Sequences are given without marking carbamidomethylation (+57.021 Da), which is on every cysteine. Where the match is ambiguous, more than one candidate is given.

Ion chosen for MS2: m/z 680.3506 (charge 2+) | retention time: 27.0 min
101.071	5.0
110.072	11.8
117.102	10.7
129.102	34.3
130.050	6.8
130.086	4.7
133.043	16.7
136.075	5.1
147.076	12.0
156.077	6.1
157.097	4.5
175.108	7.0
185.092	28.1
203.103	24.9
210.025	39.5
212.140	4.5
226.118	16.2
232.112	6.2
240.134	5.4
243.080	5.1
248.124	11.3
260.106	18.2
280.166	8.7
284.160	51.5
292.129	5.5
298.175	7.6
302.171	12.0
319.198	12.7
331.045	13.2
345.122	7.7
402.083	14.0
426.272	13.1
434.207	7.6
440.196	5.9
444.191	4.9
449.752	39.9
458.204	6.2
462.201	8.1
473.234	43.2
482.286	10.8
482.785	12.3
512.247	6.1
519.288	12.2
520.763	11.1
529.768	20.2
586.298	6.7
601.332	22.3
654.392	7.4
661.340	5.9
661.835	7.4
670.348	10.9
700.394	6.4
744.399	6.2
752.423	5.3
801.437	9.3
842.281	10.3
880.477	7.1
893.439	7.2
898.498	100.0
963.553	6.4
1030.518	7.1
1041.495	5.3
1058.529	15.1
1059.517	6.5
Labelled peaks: 898.498 [y8+], 284.160 [b3-H2O+], 473.234 [y4+], 449.752 [y8++], 185.092 [b2-H2O+], 203.103 [b2+], 601.332 [y5+], 529.768 [y9++], 260.106 [int VC], 133.043 [C(cam) immonium], 226.118 [int PQ], 1058.529 [y9+], 426.272 [int PTVK], 147.076 [y1+], 302.171 [b3+], 248.124 [y2+], 520.763 [y9-H2O++], 801.437 [y7+], 280.166 [int PTV-H2O], 462.201 [b4+], 298.175 [int PTV], 434.207 [a4+], 175.108 [a2+], 130.050 [y1-NH3+], 700.394 [y6+], 232.112 [int VC-CO], 458.204 [int TVCP], 1041.495 [y9-NH3+], 101.071 [Q immonium], 444.191 [b4-H2O+]
First choice: TTVCPTVKPQTQ, probability 99%
Modifications: only the fixed ones
Precursor error: +0.2 ppm
Bonds covered: 9 of 11
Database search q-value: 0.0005
Taxon: Homo sapiens
Specificity: one end was not made by the enzyme

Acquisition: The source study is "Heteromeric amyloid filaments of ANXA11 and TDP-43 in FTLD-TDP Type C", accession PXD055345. Taxonomy: Homo sapiens. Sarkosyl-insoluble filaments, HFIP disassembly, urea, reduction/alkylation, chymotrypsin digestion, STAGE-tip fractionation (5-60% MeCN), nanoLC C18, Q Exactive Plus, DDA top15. Recorded for this sample: material: prefrontal cortex, sarkosyl-insoluble filament extract; clinical group: FTLD-TDP type C; extract: sarkosyl-insoluble, chymotrypsin digest; fraction: 2. Enzymatic digestion was performed using chymotrypsin. Instrument: Q Exactive Plus; fragmentation: HCD.